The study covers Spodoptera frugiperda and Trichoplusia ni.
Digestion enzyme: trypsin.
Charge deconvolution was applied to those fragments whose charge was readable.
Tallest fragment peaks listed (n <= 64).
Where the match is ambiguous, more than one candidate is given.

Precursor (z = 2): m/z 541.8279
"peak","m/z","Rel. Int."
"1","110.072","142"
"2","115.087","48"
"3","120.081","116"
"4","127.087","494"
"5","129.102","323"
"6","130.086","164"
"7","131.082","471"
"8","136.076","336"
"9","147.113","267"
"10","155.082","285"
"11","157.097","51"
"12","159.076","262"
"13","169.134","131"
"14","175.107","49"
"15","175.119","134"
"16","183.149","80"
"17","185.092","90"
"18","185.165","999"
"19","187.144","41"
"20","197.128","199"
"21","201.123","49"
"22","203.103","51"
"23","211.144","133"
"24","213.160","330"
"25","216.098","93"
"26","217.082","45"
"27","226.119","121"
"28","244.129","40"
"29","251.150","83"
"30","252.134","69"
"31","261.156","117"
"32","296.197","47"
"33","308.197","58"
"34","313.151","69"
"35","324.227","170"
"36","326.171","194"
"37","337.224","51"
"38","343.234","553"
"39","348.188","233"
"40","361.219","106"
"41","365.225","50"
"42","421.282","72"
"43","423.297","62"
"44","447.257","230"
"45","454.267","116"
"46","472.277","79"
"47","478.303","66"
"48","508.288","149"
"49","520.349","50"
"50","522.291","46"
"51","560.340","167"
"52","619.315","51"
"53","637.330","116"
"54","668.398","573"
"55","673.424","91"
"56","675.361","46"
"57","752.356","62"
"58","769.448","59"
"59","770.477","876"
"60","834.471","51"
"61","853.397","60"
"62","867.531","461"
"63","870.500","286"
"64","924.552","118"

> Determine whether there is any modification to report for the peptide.
The answer is no.

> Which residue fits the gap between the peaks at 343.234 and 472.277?
The gap is 129.043, which matches glutamate (E), residue mass 129.043.

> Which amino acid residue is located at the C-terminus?
K (lysine).

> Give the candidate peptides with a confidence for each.
LVTTPVEPVK (confidence 0.99)

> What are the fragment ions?
- y1, 147.113
- y3, 343.234
- y4, 472.277
- y6, 668.398
- y7, 769.448
- y8, 870.500
- b2, 213.160
- y1-H2O, 129.102
- y1-NH3, 130.086
- y4-H2O, 454.267
- b3-H2O, 296.197
- a2, 185.165
- PVE internal, 326.171
- PVEPV internal, 522.291

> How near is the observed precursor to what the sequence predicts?
The error is +2.7 ppm, given a calculated m/z of 541.8264.

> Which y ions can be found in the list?
y1, y3, y4, y6, y7 and y8.